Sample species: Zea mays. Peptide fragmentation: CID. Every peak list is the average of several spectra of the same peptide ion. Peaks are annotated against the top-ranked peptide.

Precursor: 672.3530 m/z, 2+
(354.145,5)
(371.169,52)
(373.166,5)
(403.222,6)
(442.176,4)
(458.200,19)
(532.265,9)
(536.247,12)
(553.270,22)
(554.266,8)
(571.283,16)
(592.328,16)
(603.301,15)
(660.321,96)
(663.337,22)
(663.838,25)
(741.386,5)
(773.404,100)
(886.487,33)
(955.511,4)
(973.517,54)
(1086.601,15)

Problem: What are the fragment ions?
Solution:
mz,ion
403.222,y3
532.265,y4
603.301,y5
660.321,y6
773.404,y7
886.487,y8
973.517,y9
1086.601,y10
592.328,y11 2+
371.169,b3
458.200,b4
571.283,b5
741.386,b7
955.511,y9-H2O
553.270,b5-H2O
663.337,p-H2O 2+
554.266,b5-H2O isotope
663.838,p-H2O 2+ isotope

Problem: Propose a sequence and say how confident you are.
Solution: C[+57.0215]PISILGAEIDR
Est. probability: 0.99
Not ruled out: none close

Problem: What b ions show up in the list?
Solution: b3, b4, b5 and b7.

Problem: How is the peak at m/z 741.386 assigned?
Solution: m/z 741.386 represents b7, namely the first 7 residues (CPISILG), charge 1+.

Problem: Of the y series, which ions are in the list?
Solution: y3, y4, y5, y6, y7, y8, y9, y10 and y11.

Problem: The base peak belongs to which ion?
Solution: m/z 773.404 corresponds to y7, i.e. the last 7 residues (LGAEIDR), charge 1+.